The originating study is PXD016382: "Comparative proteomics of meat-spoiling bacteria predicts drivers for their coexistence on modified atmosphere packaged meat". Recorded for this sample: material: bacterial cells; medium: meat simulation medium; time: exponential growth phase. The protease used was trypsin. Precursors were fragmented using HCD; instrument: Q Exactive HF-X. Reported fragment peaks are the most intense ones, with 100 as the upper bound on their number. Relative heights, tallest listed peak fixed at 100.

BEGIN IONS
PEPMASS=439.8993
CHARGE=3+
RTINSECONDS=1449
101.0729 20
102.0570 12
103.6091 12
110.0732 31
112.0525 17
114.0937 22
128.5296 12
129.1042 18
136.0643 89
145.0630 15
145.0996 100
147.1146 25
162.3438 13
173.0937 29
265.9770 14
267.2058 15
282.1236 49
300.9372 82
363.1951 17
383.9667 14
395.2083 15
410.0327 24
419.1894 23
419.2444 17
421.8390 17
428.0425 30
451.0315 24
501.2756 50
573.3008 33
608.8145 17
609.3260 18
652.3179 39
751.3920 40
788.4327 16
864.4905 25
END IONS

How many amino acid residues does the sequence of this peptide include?
13 residues.

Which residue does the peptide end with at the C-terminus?
Residue: lysine (K).

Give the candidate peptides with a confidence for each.
TASGHLVTSTSEK - secure, 99%

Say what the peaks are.
147.1146 y1
363.1951 y3
652.3179 y6
751.3920 y7
501.2756 y9^2
573.3008 y11^2
608.8145 y12^2
173.0937 b2
129.1042 y1-18
145.0996 a2
282.1236 int(SGH)
395.2083 int(SGHL)
102.0570 imm(E)
110.0732 imm(H)

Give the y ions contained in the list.
y1, y3, y6, y7, y9, y11 and y12.

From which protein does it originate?
Exported cell wall lytic enzyme (walL, A0A2X0S8W3, Brochothrix thermosphacta), residues 208 to 220 (other genes whose proteins hold it: 1).